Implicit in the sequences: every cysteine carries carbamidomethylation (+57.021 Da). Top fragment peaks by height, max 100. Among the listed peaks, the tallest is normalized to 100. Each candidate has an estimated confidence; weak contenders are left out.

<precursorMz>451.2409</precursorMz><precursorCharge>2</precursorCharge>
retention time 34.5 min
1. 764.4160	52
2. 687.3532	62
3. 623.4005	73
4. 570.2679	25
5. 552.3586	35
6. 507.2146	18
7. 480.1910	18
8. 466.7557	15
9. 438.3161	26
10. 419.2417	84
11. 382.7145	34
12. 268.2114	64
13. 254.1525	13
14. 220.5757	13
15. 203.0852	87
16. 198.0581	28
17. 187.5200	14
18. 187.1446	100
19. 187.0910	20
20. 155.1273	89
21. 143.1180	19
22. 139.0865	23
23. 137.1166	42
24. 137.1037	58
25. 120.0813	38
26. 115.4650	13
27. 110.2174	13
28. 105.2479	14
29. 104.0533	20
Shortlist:
#1 M(ox)MANGILK(+8), leaning, 75%
#2 MM(ox)ANGILK(+8), doubtful, 25%
Too few site-determining ions to place the modification firmly.
Taxon: Homo sapiens
Measured neutral mass: 900.467 Da
Marked peaks for the first candidate: 104.0533: immonium M | 137.1166: y1-H2O | 155.1273: y1 | 268.2114: y2 | 419.2417: parent-CH4SO 2+ | 438.3161: y4 | 552.3586: y5 | 570.2679: b6-CH4SO | 623.4005: y6

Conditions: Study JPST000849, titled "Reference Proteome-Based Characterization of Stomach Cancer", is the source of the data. Sample source (organism): Homo sapiens. Peptides were generated by digestion with trypsin. The peptide ions were fragmented by HCD; the mass spectrometer was Q Exactive.